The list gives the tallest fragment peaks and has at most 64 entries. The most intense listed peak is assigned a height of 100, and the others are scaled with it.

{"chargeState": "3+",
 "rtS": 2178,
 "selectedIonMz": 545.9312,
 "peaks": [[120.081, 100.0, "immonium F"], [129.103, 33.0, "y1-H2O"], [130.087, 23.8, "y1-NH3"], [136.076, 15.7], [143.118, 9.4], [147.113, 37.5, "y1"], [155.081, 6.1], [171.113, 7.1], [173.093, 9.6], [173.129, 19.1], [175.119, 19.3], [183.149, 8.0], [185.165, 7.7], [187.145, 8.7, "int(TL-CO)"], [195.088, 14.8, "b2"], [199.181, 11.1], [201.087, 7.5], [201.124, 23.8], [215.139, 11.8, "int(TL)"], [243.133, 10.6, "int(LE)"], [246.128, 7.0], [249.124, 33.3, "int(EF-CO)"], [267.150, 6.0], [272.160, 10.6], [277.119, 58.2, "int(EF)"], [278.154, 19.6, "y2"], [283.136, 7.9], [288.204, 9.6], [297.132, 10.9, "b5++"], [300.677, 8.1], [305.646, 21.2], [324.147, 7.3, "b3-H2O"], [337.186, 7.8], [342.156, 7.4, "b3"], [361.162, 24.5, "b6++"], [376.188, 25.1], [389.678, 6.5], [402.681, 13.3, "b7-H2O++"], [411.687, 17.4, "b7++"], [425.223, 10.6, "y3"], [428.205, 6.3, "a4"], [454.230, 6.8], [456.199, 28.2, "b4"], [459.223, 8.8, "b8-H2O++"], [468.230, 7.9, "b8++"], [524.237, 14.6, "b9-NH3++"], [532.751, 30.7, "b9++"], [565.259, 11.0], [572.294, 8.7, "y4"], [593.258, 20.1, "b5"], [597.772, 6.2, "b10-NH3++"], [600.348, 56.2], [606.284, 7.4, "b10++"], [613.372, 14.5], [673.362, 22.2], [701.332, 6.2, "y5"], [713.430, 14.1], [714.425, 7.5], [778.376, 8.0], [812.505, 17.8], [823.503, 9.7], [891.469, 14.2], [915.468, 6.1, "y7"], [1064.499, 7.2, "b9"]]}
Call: HGFNHQTLEFFMK, confident, 99%
PTMs: none | Formula: C76H106N20O19S | Calculated monoisotopic mass: 1634.7664 Da | Precursor mass error: +3.3 ppm | Explained intensity: 58% | Bond coverage: 11 of 12 | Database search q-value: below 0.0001 | Observed mass: 1634.772 Da

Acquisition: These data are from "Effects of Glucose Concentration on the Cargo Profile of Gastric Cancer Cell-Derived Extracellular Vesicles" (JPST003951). The analysed material came from Mus musculus. The sample: strain: GAN-KP gastric cancer cells; material: extracellular vesicles from conditioned medium. Protein digestion was performed with trypsin. Data acquired on Q Exactive.